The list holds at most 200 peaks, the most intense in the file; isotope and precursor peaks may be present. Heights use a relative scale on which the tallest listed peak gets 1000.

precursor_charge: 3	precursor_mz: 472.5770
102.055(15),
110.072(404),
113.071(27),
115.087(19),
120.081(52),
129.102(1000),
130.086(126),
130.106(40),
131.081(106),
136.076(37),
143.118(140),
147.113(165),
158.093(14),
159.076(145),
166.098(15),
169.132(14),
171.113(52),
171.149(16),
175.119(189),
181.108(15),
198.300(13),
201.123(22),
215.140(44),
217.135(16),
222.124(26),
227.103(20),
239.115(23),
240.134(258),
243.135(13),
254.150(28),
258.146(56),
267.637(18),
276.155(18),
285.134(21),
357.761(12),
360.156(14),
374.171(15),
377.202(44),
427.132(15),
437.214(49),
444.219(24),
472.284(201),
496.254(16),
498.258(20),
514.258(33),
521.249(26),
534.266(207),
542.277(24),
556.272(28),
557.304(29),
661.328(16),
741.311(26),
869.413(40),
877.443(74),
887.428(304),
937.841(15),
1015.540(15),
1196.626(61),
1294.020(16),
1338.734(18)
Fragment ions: 147.11 is y(1) | 276.16 is y(2) | 377.20 is y(3) | 514.26 is y(4) | 661.33 is y(5) | 887.43 is y(7) | 444.22 is y(7)²⁺ | 159.08 is b(2) | 129.10 is y(1)-H2O | 130.09 is y(1)-NH3 | 258.15 is y(2)-H2O | 496.25 is y(4)-H2O | 869.41 is y(7)-H2O | 254.15 is b(3)-H2O | 131.08 is a(2) | 374.17 is int. PEF | 102.06 is imm E | 110.07 is imm H | 120.08 is imm F | 130.11 is y(1)-H2O isotope
Possible peptides:
1) TGLEKPEFHTEK - almost certain, 99%
Monoisotopic mass: 1414.7092 Da
Precursor mass error: -0.1 ppm
Cleavages seen: 7 of 11
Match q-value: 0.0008
Observed mass: 1414.709 Da
Specificity: one end was not made by the enzyme

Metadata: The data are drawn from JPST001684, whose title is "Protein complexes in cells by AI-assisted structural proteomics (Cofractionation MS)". Sample organism: Bacillus subtilis subsp. subtilis str. 168. The protease here was trypsin. Spectra were acquired on Q Exactive.